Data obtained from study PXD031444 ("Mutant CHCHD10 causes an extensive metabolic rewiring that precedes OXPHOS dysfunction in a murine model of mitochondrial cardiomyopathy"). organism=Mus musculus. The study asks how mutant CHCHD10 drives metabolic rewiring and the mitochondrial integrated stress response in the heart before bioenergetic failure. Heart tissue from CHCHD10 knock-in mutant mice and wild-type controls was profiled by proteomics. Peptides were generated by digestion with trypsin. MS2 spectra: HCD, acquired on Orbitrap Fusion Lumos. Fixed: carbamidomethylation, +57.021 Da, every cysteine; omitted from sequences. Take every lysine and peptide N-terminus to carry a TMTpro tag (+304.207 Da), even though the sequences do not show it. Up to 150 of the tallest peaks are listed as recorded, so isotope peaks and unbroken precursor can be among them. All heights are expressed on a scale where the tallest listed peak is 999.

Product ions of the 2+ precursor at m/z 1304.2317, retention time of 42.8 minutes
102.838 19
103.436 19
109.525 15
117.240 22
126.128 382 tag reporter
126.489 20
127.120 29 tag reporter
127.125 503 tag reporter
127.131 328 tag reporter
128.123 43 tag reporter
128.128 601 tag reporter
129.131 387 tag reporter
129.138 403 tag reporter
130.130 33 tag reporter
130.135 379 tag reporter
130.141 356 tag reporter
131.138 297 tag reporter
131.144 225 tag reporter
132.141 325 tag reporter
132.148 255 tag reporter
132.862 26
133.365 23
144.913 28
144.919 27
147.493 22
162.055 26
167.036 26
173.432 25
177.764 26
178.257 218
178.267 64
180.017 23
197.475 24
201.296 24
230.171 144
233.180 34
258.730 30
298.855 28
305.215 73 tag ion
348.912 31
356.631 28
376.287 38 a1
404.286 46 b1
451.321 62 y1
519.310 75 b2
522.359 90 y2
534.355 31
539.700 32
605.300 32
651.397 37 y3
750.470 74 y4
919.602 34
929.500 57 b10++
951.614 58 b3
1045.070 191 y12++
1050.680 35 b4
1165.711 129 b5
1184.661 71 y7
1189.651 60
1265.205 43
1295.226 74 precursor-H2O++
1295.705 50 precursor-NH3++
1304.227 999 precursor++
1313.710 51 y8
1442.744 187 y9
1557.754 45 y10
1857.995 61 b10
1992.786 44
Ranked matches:
- VDKVDEERYDVEAK	0.99
Formula: C96[13C]21H190N22[15N]6O37
Mass error: +4.4 ppm
Organism: Mus musculus
Measured neutral mass: 2606.449 Da
Residues whose order the peaks leave open: R8-D10